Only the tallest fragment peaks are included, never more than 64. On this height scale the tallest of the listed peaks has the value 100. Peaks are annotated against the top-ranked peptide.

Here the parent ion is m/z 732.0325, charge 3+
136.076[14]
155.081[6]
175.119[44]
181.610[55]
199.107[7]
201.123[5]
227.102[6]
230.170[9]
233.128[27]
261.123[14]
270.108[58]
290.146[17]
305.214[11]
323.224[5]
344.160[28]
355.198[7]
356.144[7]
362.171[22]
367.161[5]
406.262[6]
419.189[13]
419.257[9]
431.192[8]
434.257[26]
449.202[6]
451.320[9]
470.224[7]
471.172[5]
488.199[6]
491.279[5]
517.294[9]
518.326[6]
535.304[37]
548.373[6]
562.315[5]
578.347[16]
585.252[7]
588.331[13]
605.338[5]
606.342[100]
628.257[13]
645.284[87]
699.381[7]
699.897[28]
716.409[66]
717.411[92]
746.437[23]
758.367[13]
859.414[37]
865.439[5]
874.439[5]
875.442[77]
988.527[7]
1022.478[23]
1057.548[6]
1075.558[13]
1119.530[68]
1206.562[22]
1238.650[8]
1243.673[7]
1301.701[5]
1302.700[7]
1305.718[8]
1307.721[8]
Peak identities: 175.119 = y1; 290.146 = y2; 419.189 = y3; 645.284 = y5; 758.367 = y6; 859.414 = y7; 1022.478 = y8; 1119.530 = y9; 1206.562 = y10; 434.257 = b1; 535.304 = b2; 606.342 = b3; 875.442 = b6; 988.527 = b7; 1075.558 = b8; 628.257 = y5-17; 517.294 = b2-18; 588.331 = b3-18; 1057.548 = b8-18; 406.262 = a1; 578.347 = a3; 155.081 = PG internal; 199.107 = PE-28 internal; 201.123 = IS internal; 227.102 = PE internal; 233.128 = PY-28 internal; 261.123 = PY internal; 270.108 = PGD internal; 344.160 = PYT-18 internal; 356.144 = PEE internal; 362.171 = PYT internal; 449.202 = SPYT internal; 470.224 = PGDIS internal; 471.172 = PEED internal; 136.076 = immonium Y; 305.214 = intact tag
Ranked matches:
1. [TMTpro]-ETAPGDISPYTIPEEDR (99%)
Formula: C89[13C]7H149N21[15N]2O35; Share of listed intensity explained: 68%; Cleavages seen: 13 of 16; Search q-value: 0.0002; Protein: Importin-7 (IPO7, O95373); Observed mass: 2193.076 Da

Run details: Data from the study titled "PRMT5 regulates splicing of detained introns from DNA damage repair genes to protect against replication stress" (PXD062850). Sample organism: Homo sapiens. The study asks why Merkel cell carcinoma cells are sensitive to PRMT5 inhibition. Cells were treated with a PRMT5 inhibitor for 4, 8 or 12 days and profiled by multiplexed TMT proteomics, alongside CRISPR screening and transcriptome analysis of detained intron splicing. Sample details: material: Merkel cell carcinoma cells. Digestion of the proteins employed trypsin. MS2 spectra: HCD, acquired on Orbitrap Eclipse.